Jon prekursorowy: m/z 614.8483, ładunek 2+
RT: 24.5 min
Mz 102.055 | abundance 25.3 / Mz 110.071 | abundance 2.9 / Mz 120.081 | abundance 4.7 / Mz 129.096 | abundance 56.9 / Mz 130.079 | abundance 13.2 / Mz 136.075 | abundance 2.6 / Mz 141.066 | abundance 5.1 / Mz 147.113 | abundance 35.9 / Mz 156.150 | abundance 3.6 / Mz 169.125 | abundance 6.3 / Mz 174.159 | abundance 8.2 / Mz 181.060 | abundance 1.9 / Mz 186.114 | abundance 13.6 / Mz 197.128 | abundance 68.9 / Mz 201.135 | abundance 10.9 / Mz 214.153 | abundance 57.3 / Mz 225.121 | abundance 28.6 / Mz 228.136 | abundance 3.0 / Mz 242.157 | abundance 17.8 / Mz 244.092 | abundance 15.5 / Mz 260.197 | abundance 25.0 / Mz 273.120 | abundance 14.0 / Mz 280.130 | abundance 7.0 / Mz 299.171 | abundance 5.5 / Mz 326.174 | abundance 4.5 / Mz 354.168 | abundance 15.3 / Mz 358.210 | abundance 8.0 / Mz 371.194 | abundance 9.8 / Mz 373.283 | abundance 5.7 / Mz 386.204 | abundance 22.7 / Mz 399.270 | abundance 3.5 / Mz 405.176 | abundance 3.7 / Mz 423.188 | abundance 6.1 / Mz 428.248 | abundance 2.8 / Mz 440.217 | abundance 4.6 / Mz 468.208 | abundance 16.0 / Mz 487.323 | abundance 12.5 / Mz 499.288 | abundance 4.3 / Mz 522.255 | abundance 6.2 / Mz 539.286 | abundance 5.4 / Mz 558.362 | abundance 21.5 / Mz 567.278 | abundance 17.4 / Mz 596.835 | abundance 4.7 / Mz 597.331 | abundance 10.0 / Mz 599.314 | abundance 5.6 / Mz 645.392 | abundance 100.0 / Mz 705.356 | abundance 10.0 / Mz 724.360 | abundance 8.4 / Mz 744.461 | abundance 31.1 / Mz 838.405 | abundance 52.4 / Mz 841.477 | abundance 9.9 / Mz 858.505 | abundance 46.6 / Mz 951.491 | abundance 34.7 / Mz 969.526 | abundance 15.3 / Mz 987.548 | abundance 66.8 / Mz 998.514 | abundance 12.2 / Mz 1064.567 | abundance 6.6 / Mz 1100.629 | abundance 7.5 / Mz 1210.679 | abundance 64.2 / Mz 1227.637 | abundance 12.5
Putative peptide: QLENVSANIIK
Estimated probability: 0.99
Also possible: none in contention
PTMs: none
Chemical formula: C53H93N15O18
Calculated monoisotopic mass: 1227.6823 Da
Matched intensity: 63%
Cleavages seen: 10 of 10
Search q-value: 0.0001
Order not shown by the fragments: none
Peak annotations: 147.113 y_1; 260.197 y_2; 373.283 y_3; 487.323 y_4; 558.362 y_5; 645.392 y_6; 744.461 y_7; 858.505 y_8; 987.548 y_9; 1100.629 y_10; 371.194 b_3; 841.477 y_8-NH3; 225.121 b_2-NH3; 354.168 b_3-NH3; 468.208 b_4-NH3; 567.278 b_5-NH3; 724.360 b_7-H2O; 838.405 b_8-H2O; 951.491 b_9-H2O; 1064.567 b_10-H2O; 214.153 a_2; 228.136 int. NI; 244.092 int. EN; 273.120 int. SAN; 299.171 int. ANI; 386.204 int. SANI; 102.055 E immonium

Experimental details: The digest was prepared with trypsin.